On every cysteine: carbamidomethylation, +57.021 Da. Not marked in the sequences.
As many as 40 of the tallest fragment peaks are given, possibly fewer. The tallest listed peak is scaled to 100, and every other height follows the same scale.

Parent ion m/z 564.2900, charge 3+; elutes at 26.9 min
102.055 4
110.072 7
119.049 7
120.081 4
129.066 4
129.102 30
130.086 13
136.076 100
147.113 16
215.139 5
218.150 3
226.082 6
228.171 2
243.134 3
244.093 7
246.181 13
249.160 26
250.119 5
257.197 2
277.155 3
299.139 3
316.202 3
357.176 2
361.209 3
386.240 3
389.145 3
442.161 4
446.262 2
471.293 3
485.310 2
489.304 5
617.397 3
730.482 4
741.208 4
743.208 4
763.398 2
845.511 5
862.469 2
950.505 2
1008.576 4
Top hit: YLENYYDLKKDVK
Estimated confidence: high, 90%
Modified residues: none | Elemental formula: C79H119N17O24 | From protein: Stromelysin-1 (MMP3, P08254) | Residues: 37-49 | Species: Homo sapiens | Measured neutral mass: 1689.848 Da | Residues whose order the peaks leave open: Y1-L2, E3-Y5
Matched peaks:
102.055 4 immonium E
110.072 7 n/a
119.049 7 n/a
120.081 4 n/a
129.066 4 n/a
129.102 30 y(1)-H2O
130.086 13 y(1)-NH3
136.076 100 immonium Y
147.113 16 y(1)
215.139 5 int LE-CO
218.150 3 n/a
226.082 6 int EN-H2O
228.171 2 y(2)-H2O
243.134 3 int LE
244.093 7 int EN
246.181 13 y(2)
249.160 26 a(2)
250.119 5 n/a
257.197 2 int KK
277.155 3 b(2)
299.139 3 n/a
316.202 3 n/a
357.176 2 int LEN
361.209 3 y(3)
386.240 3 n/a
389.145 3 n/a
442.161 4 int YYD
446.262 2 n/a
471.293 3 y(4)-H2O
485.310 2 int DLKK
489.304 5 y(4)
617.397 3 y(5)
730.482 4 y(6)
741.208 4 n/a
743.208 4 n/a
763.398 2 n/a
845.511 5 y(7)
862.469 2 n/a
950.505 2 n/a
1008.576 4 y(8)

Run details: The sample was taken from Homo sapiens. Experimental condition: material: cell culture supernatant; extract: secreted protein fraction; treatment: interleukin 1-beta; method: data-dependent LC-MS/MS, Q Exactive, label-free. Digest: trypsin. MS/MS fragmentation: HCD.